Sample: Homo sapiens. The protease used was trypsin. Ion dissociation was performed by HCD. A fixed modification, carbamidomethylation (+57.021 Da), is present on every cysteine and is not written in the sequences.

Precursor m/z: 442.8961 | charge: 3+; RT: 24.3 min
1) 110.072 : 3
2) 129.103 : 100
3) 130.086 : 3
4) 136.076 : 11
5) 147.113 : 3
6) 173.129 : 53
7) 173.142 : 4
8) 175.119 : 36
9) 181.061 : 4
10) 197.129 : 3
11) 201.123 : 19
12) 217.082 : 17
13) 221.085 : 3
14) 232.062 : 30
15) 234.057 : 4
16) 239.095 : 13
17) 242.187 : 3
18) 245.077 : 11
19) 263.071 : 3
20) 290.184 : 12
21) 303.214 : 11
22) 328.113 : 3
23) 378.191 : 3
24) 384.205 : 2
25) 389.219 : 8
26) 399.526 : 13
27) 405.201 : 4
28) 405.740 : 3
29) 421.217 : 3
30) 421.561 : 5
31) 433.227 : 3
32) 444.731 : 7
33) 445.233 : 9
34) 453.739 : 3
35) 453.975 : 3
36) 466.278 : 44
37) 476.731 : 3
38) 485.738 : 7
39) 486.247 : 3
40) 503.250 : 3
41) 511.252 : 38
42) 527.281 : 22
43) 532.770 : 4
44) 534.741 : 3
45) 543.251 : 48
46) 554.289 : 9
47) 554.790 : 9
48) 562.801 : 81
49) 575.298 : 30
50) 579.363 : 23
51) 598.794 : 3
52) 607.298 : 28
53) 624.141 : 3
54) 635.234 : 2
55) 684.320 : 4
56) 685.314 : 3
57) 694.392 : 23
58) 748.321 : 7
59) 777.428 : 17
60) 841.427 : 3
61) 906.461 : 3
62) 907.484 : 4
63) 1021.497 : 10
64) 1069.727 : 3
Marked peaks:
175.119 y1
303.214 y2
466.278 y3
579.363 y4
290.184 y4^2+
694.392 y5
841.427 y6
421.217 y6^2+
485.738 y7^2+
543.251 y8^2+
607.298 y9^2+
405.201 y9^3+
242.187 b2
748.321 b6
777.428 y6-CH4SO
389.219 y6-CH4SO^2+
453.739 y7-CH4SO^2+
476.731 y7-H2O^2+
1021.497 y8-CH4SO
511.252 y8-CH4SO^2+
534.741 y8-NH3^2+
575.298 y9-CH4SO^2+
684.320 b6-CH4SO
421.561 precursor-CH4SO^3+
136.076 imm Y
Top candidate: LKDEM(ox)DLYKR (prob. 99%)
Mods: oxidation on M5
Explained intensity: 45%
Organism: Homo sapiens
Observed mass: 1325.666 Da
Residues whose order the peaks leave open: none